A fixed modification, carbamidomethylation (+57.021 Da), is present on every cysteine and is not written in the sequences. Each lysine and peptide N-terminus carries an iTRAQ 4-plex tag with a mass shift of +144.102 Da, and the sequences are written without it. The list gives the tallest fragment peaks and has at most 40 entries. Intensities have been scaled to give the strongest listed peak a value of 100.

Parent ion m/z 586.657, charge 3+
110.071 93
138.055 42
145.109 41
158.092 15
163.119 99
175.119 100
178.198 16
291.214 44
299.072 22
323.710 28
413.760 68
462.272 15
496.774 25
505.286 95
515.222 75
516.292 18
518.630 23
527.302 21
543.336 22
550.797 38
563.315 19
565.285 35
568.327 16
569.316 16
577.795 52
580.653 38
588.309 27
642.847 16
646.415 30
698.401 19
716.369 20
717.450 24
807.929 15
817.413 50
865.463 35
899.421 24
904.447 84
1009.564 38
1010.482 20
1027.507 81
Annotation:
- imm(H), 110.07
- tag ion, 145.11
- y1-NH3, 158.09
- y1, 175.12
- b3^2, 323.71
- b6-H2O^2, 462.27
- p-H2O^3, 580.65
- y5, 588.31
- b9^2, 642.85
- b3, 646.42
- y6, 716.37
- b4, 717.45
- y7, 817.41
- y8, 904.45
What it could be:
* KTQAHSTQNLGER (prob. 99%)
Bond coverage: 8 of 12; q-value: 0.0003; Protein's organism: Mus musculus

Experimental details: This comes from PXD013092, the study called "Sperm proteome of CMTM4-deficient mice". In terms of species, the sample is from Mus musculus. Sample conditions: material: sperm; itraq mix: Cmtm4 knockout and wild type. enzyme=trypsin. Acquired on Q Exactive.